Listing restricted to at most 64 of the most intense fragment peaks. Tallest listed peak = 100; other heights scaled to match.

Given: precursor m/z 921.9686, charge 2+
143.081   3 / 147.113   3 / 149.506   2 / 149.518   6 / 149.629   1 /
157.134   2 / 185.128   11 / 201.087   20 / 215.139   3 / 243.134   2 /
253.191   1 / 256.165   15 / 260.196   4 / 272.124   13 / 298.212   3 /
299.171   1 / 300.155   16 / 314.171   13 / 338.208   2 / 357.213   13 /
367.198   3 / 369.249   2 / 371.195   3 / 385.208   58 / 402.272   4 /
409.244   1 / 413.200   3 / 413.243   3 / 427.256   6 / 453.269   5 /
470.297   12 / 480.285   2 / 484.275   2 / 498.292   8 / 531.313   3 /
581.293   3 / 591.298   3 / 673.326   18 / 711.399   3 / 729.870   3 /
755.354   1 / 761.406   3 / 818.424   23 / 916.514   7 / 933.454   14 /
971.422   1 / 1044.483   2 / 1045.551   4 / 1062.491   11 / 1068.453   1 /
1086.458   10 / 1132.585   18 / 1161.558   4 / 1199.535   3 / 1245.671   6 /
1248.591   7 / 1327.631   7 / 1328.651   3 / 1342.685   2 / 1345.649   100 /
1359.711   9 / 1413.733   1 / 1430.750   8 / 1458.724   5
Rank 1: LAAEIPSVEN(+0.98)GGISEDLK - 99%
Elemental formula: C79H131N19O31 | Theoretical neutral mass: 1841.9258 Da | Error: -1.7 ppm | Protein: Extracellular solute-binding protein, family 5 (Pden_0608, A1AZM6) | Location: 75-92 | Organism: Paracoccus denitrificans | Measured neutral mass: 1841.923 Da
Annotation: {"internal-AA": 143.081, "y1": 147.113, "a2": 157.134, "b2": 185.128, "internal-AE": 201.087, "internal-EI-CO": 215.139, "internal-EI": 243.134, "b3": 256.165, "y2": 260.196, "internal-AAE": 272.124, "internal-AEI": 314.171, "y3-H2O": 357.213, "b4-H2O": 367.198, "b4": 385.208, "internal-PSVE": 413.200, "a5": 470.297, "b5-H2O": 480.285, "b5": 498.292, "y5": 591.298, "y13^2+": 673.326, "y14^2+": 729.870, "y7": 761.406, "y8": 818.424, "y9": 933.454, "y10-H2O": 1044.483, "y10": 1062.491, "y11": 1161.558, "y12": 1248.591, "y13-H2O": 1327.631, "y13": 1345.649, "y14": 1458.724}

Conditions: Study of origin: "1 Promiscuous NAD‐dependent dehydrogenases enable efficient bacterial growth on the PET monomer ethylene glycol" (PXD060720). The sample was prepared from Paracoccus denitrificans SD1. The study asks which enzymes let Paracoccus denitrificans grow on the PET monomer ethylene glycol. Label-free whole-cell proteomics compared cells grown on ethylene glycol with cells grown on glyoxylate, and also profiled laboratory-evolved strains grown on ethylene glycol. The sample: material: cells. The proteins had been digested by trypsin. Run on Orbitrap Exploris 480, fragmented with HCD.